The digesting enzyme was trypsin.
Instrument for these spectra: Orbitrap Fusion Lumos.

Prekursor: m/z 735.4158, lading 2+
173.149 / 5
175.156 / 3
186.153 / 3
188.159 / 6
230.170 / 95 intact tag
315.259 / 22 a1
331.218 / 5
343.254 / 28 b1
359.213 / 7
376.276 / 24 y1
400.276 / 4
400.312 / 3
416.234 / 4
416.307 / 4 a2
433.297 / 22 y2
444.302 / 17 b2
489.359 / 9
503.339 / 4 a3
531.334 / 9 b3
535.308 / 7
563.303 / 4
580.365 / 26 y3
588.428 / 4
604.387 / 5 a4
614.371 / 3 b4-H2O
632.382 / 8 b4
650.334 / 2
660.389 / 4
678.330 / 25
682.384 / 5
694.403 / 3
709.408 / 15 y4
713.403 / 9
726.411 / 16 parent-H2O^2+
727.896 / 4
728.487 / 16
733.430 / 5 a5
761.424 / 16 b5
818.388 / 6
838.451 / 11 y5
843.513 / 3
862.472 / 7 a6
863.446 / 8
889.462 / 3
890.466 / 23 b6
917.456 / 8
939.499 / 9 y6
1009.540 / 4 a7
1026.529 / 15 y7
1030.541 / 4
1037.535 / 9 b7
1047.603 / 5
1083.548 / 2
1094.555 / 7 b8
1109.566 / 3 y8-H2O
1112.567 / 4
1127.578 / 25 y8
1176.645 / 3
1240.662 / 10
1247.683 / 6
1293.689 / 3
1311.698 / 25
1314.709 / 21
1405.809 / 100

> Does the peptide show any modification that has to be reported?
Yes (a TMT 6/10/11-plex tag on the N-terminus and a TMT 6/10/11-plex tag on K9).

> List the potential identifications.
[TMT6plex]-LTSTEEFGK[TMT6plex], 0.99

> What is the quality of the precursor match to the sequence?
Since the calculated m/z is 735.4162, the error works out to -0.6 ppm.